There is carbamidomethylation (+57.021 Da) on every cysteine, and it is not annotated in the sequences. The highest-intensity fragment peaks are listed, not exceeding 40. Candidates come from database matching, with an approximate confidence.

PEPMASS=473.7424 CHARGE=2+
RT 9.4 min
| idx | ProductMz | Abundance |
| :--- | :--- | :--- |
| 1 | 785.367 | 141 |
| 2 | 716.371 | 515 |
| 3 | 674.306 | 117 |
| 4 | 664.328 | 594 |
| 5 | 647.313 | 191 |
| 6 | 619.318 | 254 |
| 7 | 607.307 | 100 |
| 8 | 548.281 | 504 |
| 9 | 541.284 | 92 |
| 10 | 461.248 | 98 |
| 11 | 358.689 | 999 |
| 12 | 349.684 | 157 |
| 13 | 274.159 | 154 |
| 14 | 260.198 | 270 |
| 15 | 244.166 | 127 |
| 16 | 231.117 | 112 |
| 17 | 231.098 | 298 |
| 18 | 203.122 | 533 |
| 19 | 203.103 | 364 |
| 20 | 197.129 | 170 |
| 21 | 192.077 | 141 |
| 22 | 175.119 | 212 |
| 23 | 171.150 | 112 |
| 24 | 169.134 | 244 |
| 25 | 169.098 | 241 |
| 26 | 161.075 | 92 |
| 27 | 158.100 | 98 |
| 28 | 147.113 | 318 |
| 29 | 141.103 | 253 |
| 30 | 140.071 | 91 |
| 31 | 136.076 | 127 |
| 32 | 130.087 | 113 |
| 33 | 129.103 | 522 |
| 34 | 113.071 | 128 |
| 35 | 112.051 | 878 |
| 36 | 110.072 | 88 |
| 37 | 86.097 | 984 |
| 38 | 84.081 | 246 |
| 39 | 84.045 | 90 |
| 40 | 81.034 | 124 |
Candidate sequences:
- MVPASGAASR, probability 99%
Mods: none
Mass error: +0.0 ppm
Backbone bonds with an ion: 5 of 9
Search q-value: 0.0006
Observed mass: 945.470 Da
Stretches of unproven order: M1-V2, G6-S9
Assigned peaks: 358.69 [y8^2]; 203.12 [a2]; 716.37 [y8]; 548.28 [y6]; 619.32 [y7]; 175.12 [y1]; 349.68 [y8-H2O^2]; 231.12 [b2]; 461.25 [y5]

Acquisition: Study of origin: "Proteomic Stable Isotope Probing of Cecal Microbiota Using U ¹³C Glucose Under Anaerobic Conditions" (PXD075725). Sample conditions: organism: mouse cecal microbiota; treatment: 100% U-13C glucose labelling; medium: deoxygenated M9 medium with 0.3 g/L sodium thioglycolate; setting: anaerobic incubation. Peptides were generated by digestion with trypsin. Instrument: Orbitrap Fusion Lumos; fragmentation: HCD.